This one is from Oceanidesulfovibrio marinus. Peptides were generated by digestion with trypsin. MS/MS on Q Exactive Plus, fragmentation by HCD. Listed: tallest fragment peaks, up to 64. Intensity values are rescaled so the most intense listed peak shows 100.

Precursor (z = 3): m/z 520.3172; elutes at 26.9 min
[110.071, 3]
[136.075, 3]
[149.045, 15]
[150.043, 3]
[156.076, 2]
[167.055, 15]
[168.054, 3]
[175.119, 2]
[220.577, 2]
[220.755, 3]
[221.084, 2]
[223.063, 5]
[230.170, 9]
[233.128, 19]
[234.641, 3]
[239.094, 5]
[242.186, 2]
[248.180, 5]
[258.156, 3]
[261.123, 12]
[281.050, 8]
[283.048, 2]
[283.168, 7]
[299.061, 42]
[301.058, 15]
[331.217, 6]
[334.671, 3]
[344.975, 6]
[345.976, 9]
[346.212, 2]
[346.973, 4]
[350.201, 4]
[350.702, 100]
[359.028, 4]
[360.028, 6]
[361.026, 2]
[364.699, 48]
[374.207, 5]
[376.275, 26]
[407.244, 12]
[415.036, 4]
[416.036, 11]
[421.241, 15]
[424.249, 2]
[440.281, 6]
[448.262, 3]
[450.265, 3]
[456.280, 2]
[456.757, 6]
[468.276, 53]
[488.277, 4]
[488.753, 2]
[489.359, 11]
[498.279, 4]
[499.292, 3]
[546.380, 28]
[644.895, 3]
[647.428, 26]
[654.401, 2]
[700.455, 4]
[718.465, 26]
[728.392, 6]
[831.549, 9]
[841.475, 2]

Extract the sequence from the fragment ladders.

The precursor's neutral mass is 1557.930 Da, given m/z 520.3172 and charge 3+.

y ladder (C-terminus first), start = water + proton (19.018):
y1 376.275: +357.257 = K(+229.16)
y2 489.359: +113.084 = L/I
y3 546.380: +57.021 = G
y4 647.428: +101.048 = T
y5 718.465: +71.037 = A
y6 831.549: +113.084 = L/I
Last y ion to whole peptide (MH+): 727.39 = a gap that this step does not resolve

From the N-terminus, the b series, with one proton (1.007) as its origin:
b1 331.217: +330.210 = T with the terminal +229.16
b2 468.276: +137.059 = H
b4 728.392: +260.116 = a gap consistent with L/I + M(+15.99), or P + Y
b5 841.475: +113.083 = L/I

That gives (tmt)-TH<gap 260.116>LATGLK(tmt); these steps do not settle the rest. Read L as L or I.

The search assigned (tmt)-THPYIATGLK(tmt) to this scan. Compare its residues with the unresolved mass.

260.116 = PY (calculated 260.116)
Total: 1557.928 Da calculated, 1557.930 Da from the precursor.

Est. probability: 99%
Fragment ions: immonium H 110.071, immonium Y 136.075, whole tag 230.170, internal PY-CO 233.128, b2²⁺ 234.641, internal PY 261.123, b3²⁺ 283.168, b1 331.217, b4²⁺ 364.699, internal PYI 374.207, y1 376.275, b5²⁺ 421.241, a2 440.281, b2-H2O 450.265, b6²⁺ 456.757, b2 468.276, y2 489.359, b7-H2O²⁺ 498.279, y3 546.380, y4 647.428, y5-H2O 700.455, y5 718.465, b4 728.392, y6 831.549, b5 841.475